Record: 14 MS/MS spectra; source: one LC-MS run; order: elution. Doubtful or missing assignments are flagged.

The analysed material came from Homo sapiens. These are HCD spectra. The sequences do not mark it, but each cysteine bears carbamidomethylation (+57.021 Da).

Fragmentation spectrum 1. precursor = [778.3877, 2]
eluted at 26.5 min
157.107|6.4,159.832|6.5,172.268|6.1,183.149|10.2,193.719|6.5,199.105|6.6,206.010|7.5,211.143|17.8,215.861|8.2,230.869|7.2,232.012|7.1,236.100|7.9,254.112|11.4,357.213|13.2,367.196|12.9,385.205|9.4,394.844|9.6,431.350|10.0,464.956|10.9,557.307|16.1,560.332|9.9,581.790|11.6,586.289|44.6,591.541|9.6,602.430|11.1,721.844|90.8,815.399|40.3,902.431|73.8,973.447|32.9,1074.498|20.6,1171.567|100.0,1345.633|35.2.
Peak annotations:
m/z 557.307: y5
m/z 815.399: y9
m/z 902.431: y10 +S
m/z 1171.567: y13 +PTA
m/z 586.289: y13++
m/z 1345.633: y15 +SS
m/z 721.844: y16++ +P
m/z 211.143: b2 +IP
m/z 385.205: b4 +SS
m/z 157.107: y1-H2O
m/z 367.196: b4-H2O
m/z 183.149: a2
m/z 357.213: a4
m/z 199.105: internal-PT
Possible identities:
1) IPSSPTASGGGSPTSPR (prob. 90%)
Modifications: none
Elemental formula: C64H106N20O25
Order not shown by the fragments: P5-A7, G9-S12, P13-R17

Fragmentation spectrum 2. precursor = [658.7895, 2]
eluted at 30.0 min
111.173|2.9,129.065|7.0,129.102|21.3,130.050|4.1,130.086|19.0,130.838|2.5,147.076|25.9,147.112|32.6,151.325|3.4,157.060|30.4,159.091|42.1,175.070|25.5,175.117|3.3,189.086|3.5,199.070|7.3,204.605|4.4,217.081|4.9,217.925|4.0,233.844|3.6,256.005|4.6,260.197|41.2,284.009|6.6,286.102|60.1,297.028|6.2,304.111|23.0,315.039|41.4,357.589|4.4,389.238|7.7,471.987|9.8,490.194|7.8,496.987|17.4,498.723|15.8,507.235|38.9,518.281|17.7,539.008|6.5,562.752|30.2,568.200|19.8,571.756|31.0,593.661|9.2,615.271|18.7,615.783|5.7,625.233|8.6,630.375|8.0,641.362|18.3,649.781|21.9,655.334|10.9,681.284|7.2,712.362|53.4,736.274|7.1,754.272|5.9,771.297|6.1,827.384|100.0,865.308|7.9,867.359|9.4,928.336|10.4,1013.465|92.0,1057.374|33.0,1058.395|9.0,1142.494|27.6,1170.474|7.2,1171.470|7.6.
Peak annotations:
m/z 147.112: y1 +K
m/z 260.197: y2 +L
m/z 389.238: y3 +E
m/z 518.281: y4 +E
m/z 655.334: y5 +H
m/z 712.362: y6 +G
m/z 827.384: y7 +D
m/z 1013.465: y8 +W
m/z 507.235: y8++
m/z 1142.494: y9 +E
m/z 571.756: y9++
m/z 615.271: y10++ +S
m/z 175.070: b2 +SS
m/z 304.111: b3 +E
m/z 490.194: b4 +W
m/z 928.336: b8
m/z 1057.374: b9 +E
m/z 1170.474: b10 +L
m/z 129.102: y1-H2O
m/z 130.086: y1-NH3
m/z 498.723: y8-NH3++
m/z 562.752: y9-H2O++
m/z 157.060: b2-H2O
m/z 286.102: b3-H2O
m/z 147.076: a2
m/z 649.781: parent-H2O++
m/z 189.086: internal-SE-CO
m/z 199.070: internal-SE-H2O
m/z 217.081: internal-SE
m/z 159.091: immonium W
m/z 1171.470: b10 isotope
Possible identities:
1) SSEWDGHEELK (prob. 99%)
Modifications: none
Elemental formula: C56H81N15O22
Order not shown by the fragments: none

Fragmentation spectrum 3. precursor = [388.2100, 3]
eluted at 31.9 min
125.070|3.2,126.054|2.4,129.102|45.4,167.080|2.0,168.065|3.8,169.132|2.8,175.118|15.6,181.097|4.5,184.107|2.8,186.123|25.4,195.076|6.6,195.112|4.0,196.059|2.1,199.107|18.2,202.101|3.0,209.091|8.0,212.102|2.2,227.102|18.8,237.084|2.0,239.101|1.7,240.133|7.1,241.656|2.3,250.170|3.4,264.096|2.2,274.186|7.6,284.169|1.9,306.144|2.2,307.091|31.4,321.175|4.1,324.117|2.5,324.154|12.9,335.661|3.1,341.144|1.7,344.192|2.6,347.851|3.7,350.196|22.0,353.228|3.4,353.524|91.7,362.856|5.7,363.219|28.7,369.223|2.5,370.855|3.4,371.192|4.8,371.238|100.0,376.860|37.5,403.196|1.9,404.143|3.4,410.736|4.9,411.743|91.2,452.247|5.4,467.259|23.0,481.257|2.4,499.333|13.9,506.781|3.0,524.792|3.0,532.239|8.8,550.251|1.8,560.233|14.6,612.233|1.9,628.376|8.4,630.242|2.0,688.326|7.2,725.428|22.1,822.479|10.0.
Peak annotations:
m/z 175.118: y1 +R
m/z 274.186: y2 +V
m/z 371.238: y3 +P
m/z 186.123: y3++
m/z 499.333: y4 +K
m/z 250.170: y4++
m/z 628.376: y5 +E
m/z 725.428: y6 +P
m/z 363.219: y6++
m/z 822.479: y7 +P
m/z 411.743: y7++
m/z 524.792: y9++ +PE
m/z 350.196: y9+++
m/z 212.102: b2 +NP
m/z 341.144: b3 +E
m/z 353.228: y3-H2O
m/z 241.656: y4-NH3++
m/z 467.259: y8-H2O++
m/z 195.076: b2-NH3
m/z 324.117: b3-NH3
m/z 184.107: a2
m/z 195.112: internal-PP
m/z 199.107: internal-PE-CO
m/z 209.091: internal-PE-H2O
m/z 227.102: internal-PE
m/z 306.144: internal-PEP-H2O
m/z 324.154: internal-PEP
m/z 452.247: internal-PPEK
m/z 550.251: internal-PEPPE
Possible identities:
1) NPEPPEKPVR (prob. 99%)
Modifications: none
Elemental formula: C51H83N15O16
Order not shown by the fragments: none

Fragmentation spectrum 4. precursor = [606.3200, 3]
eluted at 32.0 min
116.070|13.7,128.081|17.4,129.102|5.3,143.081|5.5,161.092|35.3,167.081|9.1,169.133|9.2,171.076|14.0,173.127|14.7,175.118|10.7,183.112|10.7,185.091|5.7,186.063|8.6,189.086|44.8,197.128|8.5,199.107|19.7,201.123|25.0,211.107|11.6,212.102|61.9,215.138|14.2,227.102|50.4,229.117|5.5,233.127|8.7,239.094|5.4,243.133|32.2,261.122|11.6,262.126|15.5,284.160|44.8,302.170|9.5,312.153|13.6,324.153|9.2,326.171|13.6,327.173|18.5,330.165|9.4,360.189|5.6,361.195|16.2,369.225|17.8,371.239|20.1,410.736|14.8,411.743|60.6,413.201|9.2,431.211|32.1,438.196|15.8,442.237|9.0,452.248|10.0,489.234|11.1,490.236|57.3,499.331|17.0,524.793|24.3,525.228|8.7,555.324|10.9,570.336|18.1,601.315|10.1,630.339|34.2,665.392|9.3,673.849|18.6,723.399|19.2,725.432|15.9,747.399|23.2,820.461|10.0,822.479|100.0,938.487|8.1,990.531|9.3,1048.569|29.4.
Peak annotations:
m/z 175.118: y1 +R
m/z 371.239: y3 +PV
m/z 499.331: y4 +K
m/z 725.432: y6 +PE
m/z 822.479: y7 +P
m/z 411.743: y7++
m/z 1048.569: y9 +PE
m/z 524.793: y9++
m/z 630.339: y11++ +PN
m/z 673.849: y12++ +S
m/z 723.399: y13++ +V
m/z 243.133: b2 +(ac)-SL
m/z 215.138: a2
m/z 284.160: internal-VSP
m/z 324.153: internal-PEP
m/z 413.201: internal-EVSP
m/z 438.196: internal-PNPE
m/z 452.248: internal-PPEK
Possible identities:
1) (ac)-SLEVSPNPEPPEKPVR (prob. 99%)
Modifications: acetylation on the N-terminus
Elemental formula: C80H129N21O27
Order not shown by the fragments: S1-L2, P6-N7, P8-E9, P11-E12, P14-V15

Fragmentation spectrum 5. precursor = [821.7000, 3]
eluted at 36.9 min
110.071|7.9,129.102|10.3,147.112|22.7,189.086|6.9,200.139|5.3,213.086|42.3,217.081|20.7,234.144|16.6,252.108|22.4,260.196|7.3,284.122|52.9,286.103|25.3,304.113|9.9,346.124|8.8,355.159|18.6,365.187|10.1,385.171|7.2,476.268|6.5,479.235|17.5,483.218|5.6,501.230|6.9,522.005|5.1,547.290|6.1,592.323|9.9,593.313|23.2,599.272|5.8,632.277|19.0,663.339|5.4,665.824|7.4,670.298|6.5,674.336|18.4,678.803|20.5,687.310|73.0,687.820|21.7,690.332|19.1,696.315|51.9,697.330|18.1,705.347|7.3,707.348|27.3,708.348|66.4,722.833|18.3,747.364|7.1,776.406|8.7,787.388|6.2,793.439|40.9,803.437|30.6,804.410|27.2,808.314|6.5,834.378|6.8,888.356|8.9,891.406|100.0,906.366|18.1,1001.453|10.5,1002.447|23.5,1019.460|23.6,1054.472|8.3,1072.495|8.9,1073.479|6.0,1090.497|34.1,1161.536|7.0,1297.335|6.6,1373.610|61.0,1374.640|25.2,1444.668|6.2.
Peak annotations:
m/z 147.112: y1 +K
m/z 260.196: y2 +I
m/z 476.268: y4 +SE
m/z 705.347: y6 +DN
m/z 834.378: y7 +E
m/z 891.406: y8 +G
m/z 1161.536: y11 +AAQ
m/z 687.310: y13++ +PD
m/z 722.833: y14++ +A
m/z 217.081: b2 +SE
m/z 304.113: b3 +S
m/z 906.366: b9
m/z 1019.460: b10 +L
m/z 1090.497: b11 +A
m/z 1373.610: b14 +PDA
m/z 1444.668: b15 +A
m/z 129.102: y1-H2O
m/z 1002.447: y9-NH3
m/z 501.230: y9-H2O++
m/z 1073.479: y10-NH3
m/z 678.803: y13-NH3++
m/z 286.103: b3-H2O
m/z 385.171: b4-H2O
m/z 888.356: b9-H2O
m/z 1001.453: b10-H2O
m/z 1072.495: b11-H2O
m/z 189.086: a2
m/z 213.086: internal-PD
m/z 284.122: internal-APD
m/z 346.124: internal-TED
m/z 355.159: internal-APDA
m/z 483.218: internal-PDAAQ
Possible identities:
1) SESVSATEDLAPDAAQGEDNSEIK (prob. 99%)
Modifications: none
Elemental formula: C99H159N27O46
Order not shown by the fragments: S1-E2, V4-D9, P12-D13, D19-N20, S21-E22

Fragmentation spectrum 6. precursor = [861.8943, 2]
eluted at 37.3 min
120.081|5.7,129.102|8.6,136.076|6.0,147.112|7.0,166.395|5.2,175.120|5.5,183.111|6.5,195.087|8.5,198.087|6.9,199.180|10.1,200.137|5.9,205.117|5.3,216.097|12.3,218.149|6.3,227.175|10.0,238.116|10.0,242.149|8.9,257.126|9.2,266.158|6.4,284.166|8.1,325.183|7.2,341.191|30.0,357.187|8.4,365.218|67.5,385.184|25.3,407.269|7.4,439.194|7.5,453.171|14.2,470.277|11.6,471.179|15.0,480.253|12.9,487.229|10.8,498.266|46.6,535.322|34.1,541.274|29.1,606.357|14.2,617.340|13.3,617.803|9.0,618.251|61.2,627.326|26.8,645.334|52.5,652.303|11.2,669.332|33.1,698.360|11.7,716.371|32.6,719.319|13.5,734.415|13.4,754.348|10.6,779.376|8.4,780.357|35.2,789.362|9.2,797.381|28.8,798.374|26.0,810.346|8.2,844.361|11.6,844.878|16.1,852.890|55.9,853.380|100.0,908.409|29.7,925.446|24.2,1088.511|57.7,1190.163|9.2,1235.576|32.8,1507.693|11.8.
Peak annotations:
m/z 147.112: y1 +K
m/z 341.191: y3 +GH
m/z 541.274: y5 +AE
m/z 669.332: y6 +Q
m/z 797.381: y7 +Q
m/z 925.446: y8 +Q
m/z 1088.511: y9 +Y
m/z 1235.576: y10 +F
m/z 1507.693: y13 +ASN
m/z 754.348: y13++
m/z 216.097: b2 +QS
m/z 129.102: y1-H2O
m/z 266.158: y2-H2O
m/z 652.303: y6-NH3
m/z 779.376: y7-H2O
m/z 780.357: y7-NH3
m/z 908.409: y8-NH3
m/z 789.362: y14-NH3++
m/z 198.087: b2-H2O
m/z 471.179: b5-NH3
m/z 618.251: b6-NH3
m/z 852.890: parent-H2O++
m/z 853.380: parent-NH3++
m/z 195.087: internal-GH
m/z 257.126: internal-QQ
m/z 385.184: internal-QQQ
m/z 439.194: internal-FYQ
m/z 120.081: immonium F
m/z 136.076: immonium Y
Possible identities:
1) QSASNFYQQQAEGHK (prob. 99%)
Modifications: none
Elemental formula: C73H107N23O26
Order not shown by the fragments: Q1-S2, A3-N5, A11-E12, G13-H14

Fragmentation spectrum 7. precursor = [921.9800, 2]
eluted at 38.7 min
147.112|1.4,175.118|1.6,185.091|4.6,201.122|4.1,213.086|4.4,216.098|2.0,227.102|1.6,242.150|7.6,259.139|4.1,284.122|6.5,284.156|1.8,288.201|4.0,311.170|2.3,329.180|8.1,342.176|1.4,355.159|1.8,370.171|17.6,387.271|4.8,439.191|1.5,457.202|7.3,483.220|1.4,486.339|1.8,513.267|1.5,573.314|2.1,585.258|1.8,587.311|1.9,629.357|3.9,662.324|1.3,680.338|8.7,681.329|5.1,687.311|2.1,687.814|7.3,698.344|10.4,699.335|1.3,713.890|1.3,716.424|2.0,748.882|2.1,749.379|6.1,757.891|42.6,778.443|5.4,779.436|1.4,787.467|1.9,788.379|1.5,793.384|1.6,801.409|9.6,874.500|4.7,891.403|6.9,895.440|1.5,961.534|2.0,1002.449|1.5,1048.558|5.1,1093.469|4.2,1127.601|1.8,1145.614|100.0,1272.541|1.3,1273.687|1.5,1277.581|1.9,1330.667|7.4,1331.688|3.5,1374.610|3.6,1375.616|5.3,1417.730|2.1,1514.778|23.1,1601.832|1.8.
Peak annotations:
m/z 175.118: y1 +R
m/z 288.201: y2 +L
m/z 387.271: y3 +V
m/z 486.339: y4 +V
m/z 716.424: y6 +TE
m/z 787.467: y7 +A
m/z 874.500: y8 +S
m/z 961.534: y9 +S
m/z 1048.558: y10 +S
m/z 1145.614: y11 +P
m/z 573.314: y11++
m/z 1273.687: y12 +Q
m/z 1417.730: y14 +SG
m/z 1514.778: y15 +P
m/z 757.891: y15++
m/z 1601.832: y16 +S
m/z 801.409: y16++
m/z 242.150: b3 +GAL
m/z 329.180: b4 +S
m/z 513.267: b6 +PS
m/z 698.344: b8 +GQ
m/z 1127.601: y11-H2O
m/z 748.882: y15-H2O++
m/z 749.379: y15-NH3++
m/z 311.170: b4-H2O
m/z 680.338: b8-H2O
m/z 681.329: b8-NH3
m/z 185.091: internal-SP
m/z 201.122: internal-LS
m/z 370.171: internal-PSGQ
Possible identities:
1) GALSPSGQPSSSATEVVLR (prob. 99%)
Modifications: none
Elemental formula: C77H131N23O29
Order not shown by the fragments: G1-L3, T14-E15

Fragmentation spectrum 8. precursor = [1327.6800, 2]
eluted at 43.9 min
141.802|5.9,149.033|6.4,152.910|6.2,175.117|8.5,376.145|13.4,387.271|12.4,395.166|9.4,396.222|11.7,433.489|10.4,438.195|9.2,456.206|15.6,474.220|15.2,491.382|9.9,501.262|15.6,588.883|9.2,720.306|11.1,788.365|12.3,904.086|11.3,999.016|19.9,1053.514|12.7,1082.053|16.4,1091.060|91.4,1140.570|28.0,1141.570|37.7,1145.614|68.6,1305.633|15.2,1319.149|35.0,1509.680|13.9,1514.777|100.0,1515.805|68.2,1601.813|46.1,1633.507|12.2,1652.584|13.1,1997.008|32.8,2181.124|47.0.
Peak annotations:
m/z 175.117: y1 +R
m/z 387.271: y3 +VL
m/z 1145.614: y11
m/z 1514.777: y15
m/z 1601.813: y16 +S
m/z 1997.008: y21
m/z 999.016: y21++
m/z 2181.124: y23 +PS
m/z 1091.060: y23++
m/z 1141.570: y24++ +T
m/z 474.220: b5
m/z 1053.514: b12
m/z 1140.570: b13 +S
m/z 1082.053: y23-H2O++
m/z 456.206: b5-H2O
m/z 1319.149: parent-NH3++
m/z 396.222: internal-PGGAL
Possible identities:
1) PSSTTPSPGGALSPSGQPSSSATEVVLR (prob. 90%)
Modifications: none
Elemental formula: C111H184N32O43
Order not shown by the fragments: P1-T4, P6-S7, P8-L12, P14-Q17, P18-V25, V26-L27

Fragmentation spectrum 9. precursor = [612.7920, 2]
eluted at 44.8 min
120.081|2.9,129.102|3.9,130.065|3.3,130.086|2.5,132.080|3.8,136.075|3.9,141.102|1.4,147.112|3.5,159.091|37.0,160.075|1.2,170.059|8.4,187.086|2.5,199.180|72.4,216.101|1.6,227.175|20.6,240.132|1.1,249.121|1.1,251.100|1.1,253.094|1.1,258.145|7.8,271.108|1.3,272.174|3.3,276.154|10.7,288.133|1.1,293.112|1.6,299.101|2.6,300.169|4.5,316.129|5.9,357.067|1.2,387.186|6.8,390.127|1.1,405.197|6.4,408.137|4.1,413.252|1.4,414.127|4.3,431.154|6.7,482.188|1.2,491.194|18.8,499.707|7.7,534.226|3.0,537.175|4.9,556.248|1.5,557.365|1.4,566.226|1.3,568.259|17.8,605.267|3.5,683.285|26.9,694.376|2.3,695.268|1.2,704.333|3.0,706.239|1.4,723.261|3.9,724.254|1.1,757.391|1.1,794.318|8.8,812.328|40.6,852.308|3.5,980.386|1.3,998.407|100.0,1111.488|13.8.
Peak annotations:
m/z 147.112: y1 +K
m/z 276.154: y2 +E
m/z 405.197: y3 +E
m/z 568.259: y4 +Y
m/z 683.285: y5 +D
m/z 812.328: y6 +E
m/z 998.407: y7 +W
m/z 499.707: y7++
m/z 1111.488: y8 +L
m/z 556.248: y8++
m/z 227.175: b2 +LL
m/z 413.252: b3 +W
m/z 129.102: y1-H2O
m/z 130.086: y1-NH3
m/z 258.145: y2-H2O
m/z 387.186: y3-H2O
m/z 794.318: y6-H2O
m/z 491.194: y7-NH3++
m/z 199.180: a2
m/z 272.174: internal-LW-CO
m/z 288.133: internal-WE-CO
m/z 293.112: internal-YE
m/z 300.169: internal-LW
m/z 316.129: internal-WE
m/z 390.127: internal-EDY-H2O
m/z 408.137: internal-EDY
m/z 431.154: internal-WED
m/z 136.075: immonium Y
m/z 159.091: immonium W
Possible identities:
1) LLWEDYEEK (prob. 99%)
Modifications: none
Elemental formula: C57H81N11O19
Order not shown by the fragments: none

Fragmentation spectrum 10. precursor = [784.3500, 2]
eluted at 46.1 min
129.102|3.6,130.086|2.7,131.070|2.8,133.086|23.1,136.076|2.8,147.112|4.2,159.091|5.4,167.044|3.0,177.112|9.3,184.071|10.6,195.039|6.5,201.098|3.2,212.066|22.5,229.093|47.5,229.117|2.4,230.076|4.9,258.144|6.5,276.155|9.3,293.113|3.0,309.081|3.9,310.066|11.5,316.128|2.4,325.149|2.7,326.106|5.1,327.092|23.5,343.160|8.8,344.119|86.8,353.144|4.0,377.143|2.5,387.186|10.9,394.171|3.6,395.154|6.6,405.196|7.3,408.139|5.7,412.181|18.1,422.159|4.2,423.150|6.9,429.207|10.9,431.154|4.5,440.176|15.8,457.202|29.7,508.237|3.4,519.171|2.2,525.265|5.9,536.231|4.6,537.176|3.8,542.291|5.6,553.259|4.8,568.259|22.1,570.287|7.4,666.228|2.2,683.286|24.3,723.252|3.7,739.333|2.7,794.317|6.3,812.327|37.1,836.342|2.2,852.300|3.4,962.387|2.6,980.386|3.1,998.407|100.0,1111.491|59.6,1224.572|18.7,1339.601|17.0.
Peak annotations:
m/z 147.112: y1 +K
m/z 276.155: y2 +E
m/z 405.196: y3 +E
m/z 568.259: y4 +Y
m/z 683.286: y5 +D
m/z 812.327: y6 +E
m/z 998.407: y7 +W
m/z 1111.491: y8 +L
m/z 1224.572: y9 +L
m/z 1339.601: y10 +D
m/z 229.093: b2 +NN
m/z 344.119: b3 +D
m/z 457.202: b4 +L
m/z 570.287: b5 +L
m/z 129.102: y1-H2O
m/z 130.086: y1-NH3
m/z 258.144: y2-H2O
m/z 387.186: y3-H2O
m/z 794.317: y6-H2O
m/z 212.066: b2-NH3
m/z 326.106: b3-H2O
m/z 327.092: b3-NH3
m/z 440.176: b4-NH3
m/z 553.259: b5-NH3
m/z 739.333: b6-NH3
m/z 201.098: a2
m/z 316.128: a3
m/z 429.207: a4
m/z 542.291: a5
m/z 229.117: internal-DL
m/z 230.076: internal-ND
m/z 293.113: internal-YE
m/z 343.160: internal-NDL
m/z 408.139: internal-EDY
m/z 431.154: internal-WED
m/z 136.076: immonium Y
m/z 159.091: immonium W
Possible identities:
1) NNDLLWEDYEEK (prob. 99%)
Modifications: none
Elemental formula: C69H98N16O26
Order not shown by the fragments: none

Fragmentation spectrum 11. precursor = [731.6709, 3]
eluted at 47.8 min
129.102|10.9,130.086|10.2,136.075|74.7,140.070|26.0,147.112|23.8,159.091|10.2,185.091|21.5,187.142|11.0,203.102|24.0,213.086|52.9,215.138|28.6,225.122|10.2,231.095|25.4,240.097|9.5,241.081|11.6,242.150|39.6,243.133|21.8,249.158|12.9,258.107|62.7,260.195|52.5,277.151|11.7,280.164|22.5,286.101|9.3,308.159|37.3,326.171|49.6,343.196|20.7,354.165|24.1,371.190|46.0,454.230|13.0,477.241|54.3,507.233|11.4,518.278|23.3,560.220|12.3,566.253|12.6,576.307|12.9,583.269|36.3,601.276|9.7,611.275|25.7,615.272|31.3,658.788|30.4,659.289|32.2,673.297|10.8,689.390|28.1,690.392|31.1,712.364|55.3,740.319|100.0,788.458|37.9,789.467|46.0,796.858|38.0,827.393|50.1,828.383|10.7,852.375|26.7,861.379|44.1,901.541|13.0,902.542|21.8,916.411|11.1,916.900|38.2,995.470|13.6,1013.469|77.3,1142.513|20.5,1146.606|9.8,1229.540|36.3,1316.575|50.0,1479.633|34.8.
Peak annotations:
m/z 147.112: y1 +K
m/z 260.195: y2 +L
m/z 518.278: y4 +EE
m/z 712.364: y6 +GH
m/z 827.393: y7 +D
m/z 1013.469: y8 +W
m/z 507.233: y8++
m/z 1142.513: y9 +E
m/z 1229.540: y10 +S
m/z 615.272: y10++
m/z 1316.575: y11 +S
m/z 658.788: y11++
m/z 1479.633: y12 +Y
m/z 740.319: y12++
m/z 796.858: y13++ +I
m/z 861.379: y14++ +E
m/z 231.095: b2 +ET
m/z 601.276: b5 +LQE
m/z 129.102: y1-H2O
m/z 130.086: y1-NH3
m/z 995.470: y8-H2O
m/z 852.375: y14-H2O++
m/z 916.411: y15-H2O++
m/z 916.900: y15-NH3++
m/z 213.086: b2-H2O
m/z 326.171: b3-H2O
m/z 454.230: b4-H2O
m/z 583.269: b5-H2O
m/z 203.102: a2
m/z 187.142: internal-TL-CO
m/z 215.138: internal-TL
m/z 225.122: internal-EI-H2O
m/z 240.097: internal-QE-H2O
m/z 242.150: internal-LQ
m/z 243.133: internal-EI
m/z 249.158: internal-IY-CO
m/z 258.107: internal-QE
m/z 277.151: internal-IY
m/z 343.196: internal-TLQ
m/z 371.190: internal-LQE
m/z 136.075: immonium Y
m/z 159.091: immonium W
m/z 659.289: y11++ isotope
Possible identities:
1) ETLQEIYSSEWDGHEELK (prob. 99%)
Modifications: none
Elemental formula: C96H141N23O36
Order not shown by the fragments: E1-T2, L3-Q4, G13-H14

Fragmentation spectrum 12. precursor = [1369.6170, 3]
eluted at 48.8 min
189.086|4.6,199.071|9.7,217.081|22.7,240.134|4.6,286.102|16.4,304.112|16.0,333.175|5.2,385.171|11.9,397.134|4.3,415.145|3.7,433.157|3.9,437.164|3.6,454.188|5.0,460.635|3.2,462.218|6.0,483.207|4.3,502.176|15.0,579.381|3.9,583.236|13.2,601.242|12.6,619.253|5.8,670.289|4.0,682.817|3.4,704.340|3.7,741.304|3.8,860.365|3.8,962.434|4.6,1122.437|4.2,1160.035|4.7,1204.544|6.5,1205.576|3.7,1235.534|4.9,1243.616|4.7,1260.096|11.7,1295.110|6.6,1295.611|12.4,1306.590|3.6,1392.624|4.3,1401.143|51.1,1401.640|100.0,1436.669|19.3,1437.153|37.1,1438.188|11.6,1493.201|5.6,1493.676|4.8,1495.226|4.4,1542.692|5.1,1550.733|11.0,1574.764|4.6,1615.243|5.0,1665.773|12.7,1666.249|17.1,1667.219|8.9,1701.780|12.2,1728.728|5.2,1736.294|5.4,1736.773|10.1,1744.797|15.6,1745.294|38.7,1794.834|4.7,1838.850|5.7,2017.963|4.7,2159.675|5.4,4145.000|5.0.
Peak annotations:
m/z 333.175: y3 +KEG
m/z 462.218: y4 +E
m/z 704.340: y6 +EI
m/z 962.434: y8 +EE
m/z 1204.544: y10 +LE
m/z 1574.764: y13 +KEL
m/z 2017.963: y17
m/z 1160.035: y20++ +GED
m/z 1295.110: y23++ +AAQ
m/z 1401.143: y25++ +PD
m/z 1436.669: y26++ +A
m/z 1493.201: y27++ +L
m/z 1550.733: y28++ +D
m/z 1615.243: y29++ +E
m/z 1665.773: y30++ +T
m/z 1744.797: y32++ +SA
m/z 217.081: b2 +SE
m/z 304.112: b3 +S
m/z 433.157: b4 +E
m/z 619.253: b6 +SV
m/z 1122.437: b11
m/z 1235.534: b12 +L
m/z 1306.590: b13 +A
m/z 1392.624: y25-NH3++
m/z 1736.294: y32-NH3++
m/z 199.071: b2-H2O
m/z 286.102: b3-H2O
m/z 415.145: b4-H2O
m/z 502.176: b5-H2O
m/z 601.242: b6-H2O
m/z 860.365: b9-H2O
m/z 189.086: a2
m/z 1295.611: y23++ isotope
m/z 1401.640: y25++ isotope
m/z 1745.294: y32++ isotope
Possible identities:
1) SESESVSATEDLAPDAAQGEDNSEIKELLEEEEIEKEG (prob. 99%)
Modifications: none
Elemental formula: C168H268N42O77
Order not shown by the fragments: S1-E2, S5-V6, S7-A8, P14-D15, A16-Q18, G19-D21, N22-I25, K26-L28, L29-E30, E33-I34, K36-G38

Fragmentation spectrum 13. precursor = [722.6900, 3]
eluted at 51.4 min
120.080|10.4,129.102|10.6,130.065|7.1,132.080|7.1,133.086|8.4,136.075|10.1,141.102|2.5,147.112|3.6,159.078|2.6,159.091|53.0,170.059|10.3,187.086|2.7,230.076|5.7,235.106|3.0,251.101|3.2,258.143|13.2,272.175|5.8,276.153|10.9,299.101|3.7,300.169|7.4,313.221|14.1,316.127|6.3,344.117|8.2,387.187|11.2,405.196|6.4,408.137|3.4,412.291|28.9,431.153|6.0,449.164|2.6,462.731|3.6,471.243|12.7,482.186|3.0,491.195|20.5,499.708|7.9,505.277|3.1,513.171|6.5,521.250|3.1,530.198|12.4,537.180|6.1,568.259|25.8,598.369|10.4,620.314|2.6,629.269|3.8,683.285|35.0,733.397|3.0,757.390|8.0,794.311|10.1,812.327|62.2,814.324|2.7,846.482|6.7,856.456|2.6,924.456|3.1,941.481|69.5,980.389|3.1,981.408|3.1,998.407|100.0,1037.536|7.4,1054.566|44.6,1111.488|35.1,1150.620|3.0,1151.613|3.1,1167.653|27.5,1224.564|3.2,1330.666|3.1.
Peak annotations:
m/z 147.112: y1 +K
m/z 276.153: y2 +E
m/z 405.196: y3 +E
m/z 568.259: y4 +Y
m/z 683.285: y5 +D
m/z 812.327: y6 +E
m/z 998.407: y7 +W
m/z 499.708: y7++
m/z 1111.488: y8 +L
m/z 1224.564: y9 +L
m/z 313.221: b3 +KAI
m/z 412.291: b4 +V
m/z 598.369: b5 +W
m/z 941.481: b8 +NND
m/z 471.243: b8++
m/z 1054.566: b9 +L
m/z 1167.653: b10 +L
m/z 129.102: y1-H2O
m/z 258.143: y2-H2O
m/z 387.187: y3-H2O
m/z 794.311: y6-H2O
m/z 980.389: y7-H2O
m/z 491.195: y7-NH3++
m/z 924.456: b8-NH3
m/z 462.731: b8-NH3++
m/z 1037.536: b9-NH3
m/z 1150.620: b10-NH3
m/z 230.076: internal-ND
m/z 272.175: internal-LW-CO
m/z 300.169: internal-LW
m/z 316.127: internal-WE
m/z 344.117: internal-NND
m/z 408.137: internal-EDY
m/z 431.153: internal-WED
m/z 530.198: internal-WNND
m/z 537.180: internal-EDYE
m/z 136.075: immonium Y
m/z 159.091: immonium W
m/z 1151.613: b10-NH3 isotope
Possible identities:
1) KAIVWNNDLLWEDYEEK as its M+1 isotope (prob. 90%)
Modifications: none
Elemental formula: C100H145N23O31
Order not shown by the fragments: K1-I3, N6-D8

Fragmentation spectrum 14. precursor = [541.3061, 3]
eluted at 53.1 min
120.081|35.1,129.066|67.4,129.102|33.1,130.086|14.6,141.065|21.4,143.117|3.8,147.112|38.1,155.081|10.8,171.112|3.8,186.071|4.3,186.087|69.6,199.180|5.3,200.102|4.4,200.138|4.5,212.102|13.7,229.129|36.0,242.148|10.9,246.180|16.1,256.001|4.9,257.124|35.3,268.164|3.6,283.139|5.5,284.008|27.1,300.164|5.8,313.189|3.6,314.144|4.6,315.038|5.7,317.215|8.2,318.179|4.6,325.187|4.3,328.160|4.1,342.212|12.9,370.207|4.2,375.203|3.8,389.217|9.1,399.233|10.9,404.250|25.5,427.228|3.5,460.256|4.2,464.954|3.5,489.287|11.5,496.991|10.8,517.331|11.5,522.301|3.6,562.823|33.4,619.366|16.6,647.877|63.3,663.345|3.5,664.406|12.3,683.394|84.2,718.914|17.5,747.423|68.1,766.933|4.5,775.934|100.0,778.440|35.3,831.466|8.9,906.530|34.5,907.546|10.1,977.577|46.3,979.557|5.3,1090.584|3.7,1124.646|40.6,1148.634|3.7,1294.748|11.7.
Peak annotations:
m/z 778.440: y6
m/z 906.530: y7 +K
m/z 977.577: y8 +A
m/z 489.287: y8++
m/z 1124.646: y9 +F
m/z 562.823: y9++
m/z 619.366: y10++ +L
m/z 1294.748: y11 +G
m/z 647.877: y11++
m/z 683.394: y12++ +A
m/z 718.914: y13++ +A
m/z 747.423: y14++ +G
m/z 775.934: y15++ +G
m/z 129.066: b2 +AG
m/z 186.087: b3 +G
m/z 257.124: b4 +A
m/z 328.160: b5 +A
m/z 229.129: a4
m/z 300.164: a5
m/z 143.117: internal-GL-CO
m/z 171.112: internal-GL
m/z 200.102: internal-GAA
m/z 200.138: internal-AK
m/z 242.148: internal-AGL
m/z 318.179: internal-GLF
m/z 389.217: internal-AGLF
m/z 120.081: immonium F
Possible identities:
1) AGGAAGLFAKQ(deam)VQKKF (prob. 60%)
2) AGGAAGLFAKQVQ(deam)KKF (prob. 40%)